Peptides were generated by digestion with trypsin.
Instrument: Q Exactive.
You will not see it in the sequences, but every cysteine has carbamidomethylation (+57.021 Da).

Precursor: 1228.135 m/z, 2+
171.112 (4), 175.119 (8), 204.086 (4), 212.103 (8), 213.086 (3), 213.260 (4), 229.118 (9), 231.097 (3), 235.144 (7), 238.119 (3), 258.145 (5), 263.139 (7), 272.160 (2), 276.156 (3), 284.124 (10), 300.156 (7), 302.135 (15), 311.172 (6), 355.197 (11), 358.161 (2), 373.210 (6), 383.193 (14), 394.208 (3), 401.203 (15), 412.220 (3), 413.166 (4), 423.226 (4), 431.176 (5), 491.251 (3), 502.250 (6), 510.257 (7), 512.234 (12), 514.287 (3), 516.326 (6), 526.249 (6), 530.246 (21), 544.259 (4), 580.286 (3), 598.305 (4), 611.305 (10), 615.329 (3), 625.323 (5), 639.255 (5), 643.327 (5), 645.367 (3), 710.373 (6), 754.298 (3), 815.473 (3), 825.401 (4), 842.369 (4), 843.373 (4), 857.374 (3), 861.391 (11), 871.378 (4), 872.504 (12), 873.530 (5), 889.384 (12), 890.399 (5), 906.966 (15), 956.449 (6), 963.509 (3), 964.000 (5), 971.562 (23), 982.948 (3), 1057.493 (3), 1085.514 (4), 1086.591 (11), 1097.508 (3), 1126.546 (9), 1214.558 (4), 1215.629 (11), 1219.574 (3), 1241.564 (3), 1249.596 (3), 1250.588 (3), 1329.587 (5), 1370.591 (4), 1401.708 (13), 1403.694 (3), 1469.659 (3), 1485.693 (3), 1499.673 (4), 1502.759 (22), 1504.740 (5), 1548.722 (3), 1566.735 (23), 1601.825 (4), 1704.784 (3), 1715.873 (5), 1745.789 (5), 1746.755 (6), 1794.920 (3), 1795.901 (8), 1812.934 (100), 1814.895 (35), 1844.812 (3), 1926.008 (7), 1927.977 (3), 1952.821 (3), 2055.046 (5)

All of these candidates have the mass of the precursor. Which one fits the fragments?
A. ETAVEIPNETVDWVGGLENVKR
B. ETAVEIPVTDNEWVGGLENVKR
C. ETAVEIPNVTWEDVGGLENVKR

Choose C, ETAVEIPNVTWEDVGGLENVKR.

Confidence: strong, 90%
Fragment matches:
ion	m/z
internal-AV	171.112
y1	175.119
internal-PN	212.103
b2-H2O	213.086
internal-VE	229.118
b2	231.097
internal-TAV	272.160
b3-H2O	284.124
internal-AVE	300.156
b3	302.135
internal-PNV	311.172
a4	373.210
b4-H2O	383.193
b4	401.203
internal-PNVT	412.220
a5	502.250
b5-H2O	512.234
y4	516.326
b5	530.246
b6-H2O	625.323
b6	643.327
y5	645.367
y7	815.473
y16++	906.966
y17++	963.509
y9	971.562
y10	1086.591
y11	1215.629
y12	1401.708
y13	1502.759
b14-NH3	1566.735
y14	1601.825
y15	1715.873
y16-H2O	1794.920
y16-NH3	1795.901
y16	1812.934
y17	1926.008
y18	2055.046
Likely interfering peptide: YVLDCTHPVEDGIMDVTSFEK, 2+, precursor 1228.06. Ions: b2 263.139, y2 276.156, y3 423.226, b4 491.251, y4 510.257, y5 611.305, y6 710.373, y7 825.401, b7 889.384, b9 1085.514, y10 1126.546, b10 1214.558, y11 1241.564, b11 1329.587, b16 1844.812